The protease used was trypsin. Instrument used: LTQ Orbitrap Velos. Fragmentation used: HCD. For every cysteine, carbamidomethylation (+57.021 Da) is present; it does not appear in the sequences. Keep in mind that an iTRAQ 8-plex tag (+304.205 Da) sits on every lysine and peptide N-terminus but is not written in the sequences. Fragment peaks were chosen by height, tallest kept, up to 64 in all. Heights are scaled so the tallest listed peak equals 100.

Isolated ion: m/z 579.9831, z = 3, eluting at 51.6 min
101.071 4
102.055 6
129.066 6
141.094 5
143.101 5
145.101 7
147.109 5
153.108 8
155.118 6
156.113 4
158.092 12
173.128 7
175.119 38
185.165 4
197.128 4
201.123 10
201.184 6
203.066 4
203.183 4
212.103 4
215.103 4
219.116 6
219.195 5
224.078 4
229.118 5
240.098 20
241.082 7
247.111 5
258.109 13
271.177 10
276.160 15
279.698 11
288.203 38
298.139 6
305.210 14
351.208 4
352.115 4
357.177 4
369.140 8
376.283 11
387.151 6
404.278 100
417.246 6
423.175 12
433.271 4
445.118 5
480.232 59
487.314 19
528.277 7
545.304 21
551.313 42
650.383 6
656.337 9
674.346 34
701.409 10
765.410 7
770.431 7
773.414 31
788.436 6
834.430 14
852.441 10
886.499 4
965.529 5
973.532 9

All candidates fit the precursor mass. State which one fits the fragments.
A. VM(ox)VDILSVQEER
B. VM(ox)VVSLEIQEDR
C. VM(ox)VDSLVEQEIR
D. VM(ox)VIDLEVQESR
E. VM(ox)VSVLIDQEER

C fits best. Ion types: b and y; matched: 6 for A, 4 for B, 14 for C, 4 for D and 4 for E.

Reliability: 99%
Ions assigned:
* 404.28 = b1+
* 551.31 = b2+
* 175.12 = y1+
* 288.20 = y2+
* 674.35 = y5+
* 773.41 = y6+
* 545.30 = y4+
* 240.10 = int(EQ-H2O)
* 487.31 = b2-CH4SO+
* 305.21 = whole tag
* 834.43 = b5-H2O+
* 258.11 = int(EQ)
* 158.09 = y1-NH3+
* 376.28 = a1+
* 271.18 = y2-NH3+
* 852.44 = b5+
* 701.41 = b4-CH4SO+
* 201.12 = int(SL)
* 973.53 = y8+
* 656.34 = y5-H2O+
* 369.14 = int(EQE-H2O)
* 528.28 = y4-NH3+
* 173.13 = int(SL-CO)
* 765.41 = b4+
* 788.44 = b5-CH4SO+
* 219.12 = int(M(ox)V-CO)
* 417.25 = y3+
* 387.15 = int(EQE)
* 102.06 = imm(E)
* 650.38 = b3+
* 229.12 = int(VE)
* 965.53 = b6+
* 247.11 = int(M(ox)V)
* 203.07 = int(DS)
* 215.10 = int(VD)
* 886.50 = y7+
* 101.07 = imm(Q)
* 357.18 = int(VEQ)